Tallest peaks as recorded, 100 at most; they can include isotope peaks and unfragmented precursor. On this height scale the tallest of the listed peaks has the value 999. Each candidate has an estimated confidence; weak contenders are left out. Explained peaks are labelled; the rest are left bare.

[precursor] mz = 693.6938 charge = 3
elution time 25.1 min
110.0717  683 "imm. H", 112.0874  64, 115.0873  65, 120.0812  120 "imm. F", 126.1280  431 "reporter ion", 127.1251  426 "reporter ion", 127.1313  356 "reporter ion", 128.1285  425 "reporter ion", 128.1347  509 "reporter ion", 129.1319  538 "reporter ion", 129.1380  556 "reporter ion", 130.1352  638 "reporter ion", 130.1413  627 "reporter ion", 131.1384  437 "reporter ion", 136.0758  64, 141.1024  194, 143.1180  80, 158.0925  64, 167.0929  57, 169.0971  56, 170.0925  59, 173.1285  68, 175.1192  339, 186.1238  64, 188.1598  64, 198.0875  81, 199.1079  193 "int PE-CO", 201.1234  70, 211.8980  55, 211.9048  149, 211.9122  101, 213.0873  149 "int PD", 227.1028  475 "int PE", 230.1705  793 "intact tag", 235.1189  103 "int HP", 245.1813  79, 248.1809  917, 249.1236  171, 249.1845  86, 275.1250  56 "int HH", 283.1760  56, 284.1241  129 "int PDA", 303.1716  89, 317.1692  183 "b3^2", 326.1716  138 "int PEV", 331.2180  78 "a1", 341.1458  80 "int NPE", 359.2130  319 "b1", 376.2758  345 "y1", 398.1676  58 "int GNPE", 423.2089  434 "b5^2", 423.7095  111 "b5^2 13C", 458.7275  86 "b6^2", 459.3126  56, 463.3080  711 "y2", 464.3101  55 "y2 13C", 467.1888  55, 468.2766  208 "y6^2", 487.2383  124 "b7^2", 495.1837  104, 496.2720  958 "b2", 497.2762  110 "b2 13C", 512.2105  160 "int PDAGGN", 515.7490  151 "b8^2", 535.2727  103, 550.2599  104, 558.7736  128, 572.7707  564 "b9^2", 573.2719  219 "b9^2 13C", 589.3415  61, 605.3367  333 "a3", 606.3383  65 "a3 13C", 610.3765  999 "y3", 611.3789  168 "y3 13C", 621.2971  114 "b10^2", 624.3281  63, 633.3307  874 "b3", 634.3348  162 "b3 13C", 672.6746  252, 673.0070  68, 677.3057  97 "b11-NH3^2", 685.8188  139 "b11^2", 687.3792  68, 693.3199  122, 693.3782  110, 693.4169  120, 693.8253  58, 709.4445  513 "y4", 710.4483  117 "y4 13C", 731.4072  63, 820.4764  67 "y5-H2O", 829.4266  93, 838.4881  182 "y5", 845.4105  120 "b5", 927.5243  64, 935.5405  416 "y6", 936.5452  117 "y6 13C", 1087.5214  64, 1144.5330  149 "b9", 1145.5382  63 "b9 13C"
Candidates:
#1 (tmt)-EHHPDAGGNPEVFSK(tmt) - 99%
Calculated mass: 2078.0587 Da
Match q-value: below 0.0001
Organism: Synechococcus elongatus

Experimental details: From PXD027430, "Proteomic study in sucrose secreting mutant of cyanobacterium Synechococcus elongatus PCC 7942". The biological material was derived from Synechococcus elongatus PCC 7942 = FACHB-805. The digesting enzyme was trypsin. MS instrument: Q Exactive HF.